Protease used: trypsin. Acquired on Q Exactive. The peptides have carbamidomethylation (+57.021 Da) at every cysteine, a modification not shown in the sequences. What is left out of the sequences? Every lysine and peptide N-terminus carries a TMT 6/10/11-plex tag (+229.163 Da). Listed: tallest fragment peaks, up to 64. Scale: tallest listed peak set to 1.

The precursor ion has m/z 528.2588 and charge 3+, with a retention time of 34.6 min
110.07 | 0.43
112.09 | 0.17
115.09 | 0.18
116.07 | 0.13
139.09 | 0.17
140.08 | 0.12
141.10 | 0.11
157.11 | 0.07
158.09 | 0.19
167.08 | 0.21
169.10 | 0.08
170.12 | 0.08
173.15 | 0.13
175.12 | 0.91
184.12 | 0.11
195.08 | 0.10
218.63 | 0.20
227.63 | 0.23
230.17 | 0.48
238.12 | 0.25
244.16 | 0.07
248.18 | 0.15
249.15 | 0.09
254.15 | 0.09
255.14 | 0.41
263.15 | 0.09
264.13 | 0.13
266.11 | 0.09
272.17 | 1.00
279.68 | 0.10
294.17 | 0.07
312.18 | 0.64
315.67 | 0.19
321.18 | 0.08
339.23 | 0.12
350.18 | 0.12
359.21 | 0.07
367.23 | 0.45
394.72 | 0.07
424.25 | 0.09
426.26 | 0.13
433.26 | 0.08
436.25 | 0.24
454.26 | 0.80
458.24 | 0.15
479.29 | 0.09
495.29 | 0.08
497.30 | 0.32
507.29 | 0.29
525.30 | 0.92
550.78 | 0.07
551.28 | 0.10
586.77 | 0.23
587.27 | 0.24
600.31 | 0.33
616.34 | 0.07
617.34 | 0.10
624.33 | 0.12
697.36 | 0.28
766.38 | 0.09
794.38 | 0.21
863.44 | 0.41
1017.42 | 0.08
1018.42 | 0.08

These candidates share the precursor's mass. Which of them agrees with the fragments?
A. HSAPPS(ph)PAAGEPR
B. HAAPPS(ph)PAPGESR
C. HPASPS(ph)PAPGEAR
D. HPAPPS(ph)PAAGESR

HSAPPS(ph)PAAGEPR, labeled A. Per candidate, the matched b and y ions number 11 for A, 3 for B, 5 for C and 3 for D.

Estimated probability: 99%
Identified fragments: y(1) (175.12) | y(2) (272.17) | y(4) (458.24) | y(6) (600.31) | y(7) (697.36) | b(1) (367.23) | b(1)²⁺ (184.12) | b(2) (454.26) | b(2)²⁺ (227.63) | b(3) (525.30) | b(3)²⁺ (263.15) | y(1)-H2O (157.11) | y(1)-NH3 (158.09) | y(2)-NH3 (255.14) | y(8)-H3PO4 (766.38) | y(9)-H3PO4 (863.44) | b(2)-H2O (436.25) | b(2)-H2O²⁺ (218.63) | b(3)-H2O (507.29) | b(3)-H2O²⁺ (254.15) | b(6)-H3PO4²⁺ (394.72) | a(1) (339.23) | a(2) (426.26) | a(3) (497.30) | internal AP-CO (141.10) | internal AP (169.10) | immonium H (110.07) | immonium R-NH3 (112.09) | tag ion (230.17)